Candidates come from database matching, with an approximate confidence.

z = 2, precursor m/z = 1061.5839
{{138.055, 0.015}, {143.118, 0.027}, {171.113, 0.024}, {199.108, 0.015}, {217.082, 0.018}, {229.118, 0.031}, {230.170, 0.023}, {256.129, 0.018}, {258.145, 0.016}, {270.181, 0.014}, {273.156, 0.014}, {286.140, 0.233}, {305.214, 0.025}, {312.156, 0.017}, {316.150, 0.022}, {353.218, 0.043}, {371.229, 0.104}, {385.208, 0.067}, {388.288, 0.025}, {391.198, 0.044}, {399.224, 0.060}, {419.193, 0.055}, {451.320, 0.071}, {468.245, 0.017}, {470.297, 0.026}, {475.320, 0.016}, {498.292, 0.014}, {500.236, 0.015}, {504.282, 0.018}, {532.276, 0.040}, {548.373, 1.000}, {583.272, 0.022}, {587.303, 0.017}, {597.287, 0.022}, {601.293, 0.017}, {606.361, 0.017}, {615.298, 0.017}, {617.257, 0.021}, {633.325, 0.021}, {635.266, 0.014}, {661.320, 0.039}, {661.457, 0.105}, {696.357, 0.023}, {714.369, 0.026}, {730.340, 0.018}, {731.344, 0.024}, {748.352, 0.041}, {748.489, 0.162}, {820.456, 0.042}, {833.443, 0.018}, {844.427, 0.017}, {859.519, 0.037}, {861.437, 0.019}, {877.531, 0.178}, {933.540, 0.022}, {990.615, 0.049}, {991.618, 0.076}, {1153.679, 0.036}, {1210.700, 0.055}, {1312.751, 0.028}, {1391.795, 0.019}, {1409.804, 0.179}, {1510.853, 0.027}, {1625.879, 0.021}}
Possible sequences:
1. LDGLVDTPTGYIESLPK[TMTpro], probability 0.99
PTMs: a TMTpro tag on K17; Elemental formula: C90[13C]7H157N19[15N]2O31; Calculated monoisotopic mass: 2121.1530 Da; Mass error: +0.1 ppm; Explained intensity: 73%; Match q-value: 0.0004; Precursor neutral mass: 2121.153 Da; Order taken from the database: L1-D2, D6-T7, P8-T9
Ion assignments: y1 (451.320); y2 (548.373); y3 (661.457); y4 (748.489); y5 (877.531); y6 (990.615); y7 (1153.679); y8 (1210.700); b2 (229.118); b3 (286.140); b4 (399.224); b5 (498.292); b7 (714.369); y5-18 (859.519); b7-18 (696.357); a3 (258.145); a4 (371.229); a5 (470.297); int. GL-28 (143.118); int. GL (171.113); int. TP (199.108); int. DT (217.082); int. PTG (256.129); int. GLV (270.181); int. VDT (316.150); int. DGLV (385.208); int. PTGY (419.193); int. PTGYI (532.276); int. PTGYIE (661.320); whole tag (305.214)

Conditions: Sample origin: Rattus norvegicus. Digest: trypsin. Note that the instrument was Q Exactive HF.